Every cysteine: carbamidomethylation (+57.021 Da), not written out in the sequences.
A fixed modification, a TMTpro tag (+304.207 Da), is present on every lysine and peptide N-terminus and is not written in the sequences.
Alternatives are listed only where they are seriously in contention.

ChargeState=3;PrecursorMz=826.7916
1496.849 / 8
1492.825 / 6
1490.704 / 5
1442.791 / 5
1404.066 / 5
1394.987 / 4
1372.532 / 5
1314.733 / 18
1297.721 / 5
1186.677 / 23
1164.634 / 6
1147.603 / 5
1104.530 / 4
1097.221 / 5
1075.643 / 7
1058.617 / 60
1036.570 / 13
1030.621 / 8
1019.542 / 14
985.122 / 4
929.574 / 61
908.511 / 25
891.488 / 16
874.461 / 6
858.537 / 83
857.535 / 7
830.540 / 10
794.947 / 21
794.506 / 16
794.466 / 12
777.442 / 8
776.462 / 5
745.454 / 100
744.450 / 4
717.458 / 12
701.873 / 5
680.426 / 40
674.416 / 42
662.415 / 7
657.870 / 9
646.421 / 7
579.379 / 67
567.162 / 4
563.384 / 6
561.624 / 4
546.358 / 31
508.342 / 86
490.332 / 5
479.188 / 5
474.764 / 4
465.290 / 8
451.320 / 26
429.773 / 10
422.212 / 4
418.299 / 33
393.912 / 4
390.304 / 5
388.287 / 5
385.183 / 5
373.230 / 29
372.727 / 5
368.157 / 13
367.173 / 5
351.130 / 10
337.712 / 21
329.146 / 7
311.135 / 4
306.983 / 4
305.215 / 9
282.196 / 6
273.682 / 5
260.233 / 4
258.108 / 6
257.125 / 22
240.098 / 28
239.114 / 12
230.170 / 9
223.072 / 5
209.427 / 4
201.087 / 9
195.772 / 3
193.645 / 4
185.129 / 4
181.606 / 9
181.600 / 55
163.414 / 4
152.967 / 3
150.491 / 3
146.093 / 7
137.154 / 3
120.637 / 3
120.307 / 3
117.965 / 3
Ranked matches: {"LQQALAEQQQQNNTAGK": 0.99}
Chemical formula: C92[13C]14H178N28[15N]4O35; Mass error: +1.9 ppm; Bonds covered: 16 of 16; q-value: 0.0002; Source protein: Mediator of RNA polymerase II transcription subunit 31 (Med31, Q9CXU1); Order not shown by the fragments: none
Peak assignments: 185.129 = AL internal, 201.087 = AE internal, 240.098 = EQ-H2O internal, 257.125 = QQ internal, 258.108 = EQ internal, 305.215 = whole tag, 311.135 = AEQ-H2O internal, 329.146 = AEQ internal, 385.183 = QQQ internal, 390.304 = a1, 418.299 = b1, 451.320 = y1, 490.332 = y2-H2O, 508.342 = y2, 546.358 = b2, 579.379 = y3, 646.421 = a3, 662.415 = y4-H2O, 674.416 = b3, 680.426 = y4, 701.873 = y10-H2O++, 717.458 = a4, 745.454 = b4, 776.462 = y5-H2O, 777.442 = y5-NH3, 794.466 = y5, 830.540 = a5, 858.537 = b5, 891.488 = y6-NH3, 908.511 = y6, 929.574 = b6, 1019.542 = y7-NH3, 1030.621 = a7, 1036.570 = y7, 1058.617 = b7, 1147.603 = y8-NH3, 1164.634 = y8, 1186.677 = b8, 1314.733 = b9, 1442.791 = b10

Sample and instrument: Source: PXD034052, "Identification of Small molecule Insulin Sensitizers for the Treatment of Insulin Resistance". Species sampled: Mus musculus. Sample conditions: multiplex: pooled TMTpro-16plex channels of mixed experimental conditions. The digestion used trypsin. Instrument = Orbitrap Eclipse; fragmentation = HCD.